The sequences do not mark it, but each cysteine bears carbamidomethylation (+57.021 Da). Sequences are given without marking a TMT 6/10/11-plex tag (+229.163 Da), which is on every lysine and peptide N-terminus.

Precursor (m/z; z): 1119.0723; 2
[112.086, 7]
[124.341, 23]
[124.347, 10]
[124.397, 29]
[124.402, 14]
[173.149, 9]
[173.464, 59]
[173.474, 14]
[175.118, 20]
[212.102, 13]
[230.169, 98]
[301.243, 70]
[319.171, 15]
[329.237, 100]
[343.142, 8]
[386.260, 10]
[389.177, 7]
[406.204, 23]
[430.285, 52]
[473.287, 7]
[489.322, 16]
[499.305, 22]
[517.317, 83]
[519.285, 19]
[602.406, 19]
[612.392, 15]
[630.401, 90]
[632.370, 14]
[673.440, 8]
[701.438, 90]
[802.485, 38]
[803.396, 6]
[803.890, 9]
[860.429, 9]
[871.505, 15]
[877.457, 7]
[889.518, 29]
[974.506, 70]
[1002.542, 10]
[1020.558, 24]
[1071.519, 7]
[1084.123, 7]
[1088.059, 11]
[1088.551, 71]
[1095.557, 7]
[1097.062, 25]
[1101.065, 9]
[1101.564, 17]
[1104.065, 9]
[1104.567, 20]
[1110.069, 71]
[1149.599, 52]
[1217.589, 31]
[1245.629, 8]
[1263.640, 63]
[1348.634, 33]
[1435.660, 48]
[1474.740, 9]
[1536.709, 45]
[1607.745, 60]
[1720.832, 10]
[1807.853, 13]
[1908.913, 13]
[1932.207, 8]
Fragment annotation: [(112.086, "R-NH3 immonium"), (175.118, "y1"), (212.102, "int(NP)"), (230.169, "whole tag"), (301.243, "a1"), (319.171, "y3"), (329.237, "b1"), (343.142, "int(PNM)"), (389.177, "y4-NH3"), (406.204, "y4"), (430.285, "b2"), (489.322, "a3"), (499.305, "b3-H2O"), (517.317, "b3"), (519.285, "y5"), (602.406, "a4"), (612.392, "b4-H2O"), (630.401, "b4"), (632.370, "y6"), (673.440, "a5"), (701.438, "b5"), (802.485, "b6"), (860.429, "y8-NH3"), (871.505, "b7-H2O"), (877.457, "y8"), (889.518, "b7"), (974.506, "y9"), (1002.542, "b8-H2O"), (1020.558, "b8"), (1071.519, "y10-NH3"), (1088.551, "y10"), (1110.069, "precursor-H2O²⁺"), (1149.599, "b9"), (1217.589, "y11"), (1245.629, "b10-H2O"), (1263.640, "b10"), (1348.634, "y12"), (1435.660, "y13"), (1474.740, "b12"), (1536.709, "y14"), (1607.745, "y15"), (1720.832, "y16"), (1807.853, "y17"), (1908.913, "y18")]
Candidate sequences:
1. VTSLATSMENPNMLLSGSR: almost certain
Modified residues: only the fixed ones
Calculated mass: 2236.1394 Da
Mass error: -4.2 ppm
Explained intensity: 83%
Backbone bonds with an ion: 17 of 18
Protein: Putative guanine nucleotide-binding protein (CTHT_0047160, G0S9U0)
Residues the ladder does not order: G17-S18

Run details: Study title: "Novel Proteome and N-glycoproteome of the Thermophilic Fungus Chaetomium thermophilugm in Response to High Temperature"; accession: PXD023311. Sampled organism(s): Thermochaetoides thermophila. Conditions of this sample: strain: CGMCC 3.17990; material: mycelium; medium: CCM medium; time: 3 days growth; temperature: 30, 50 and 55 °C mixed in one TMT set; fraction: 1. Digestion enzyme: trypsin. Acquired on Q Exactive Plus with HCD.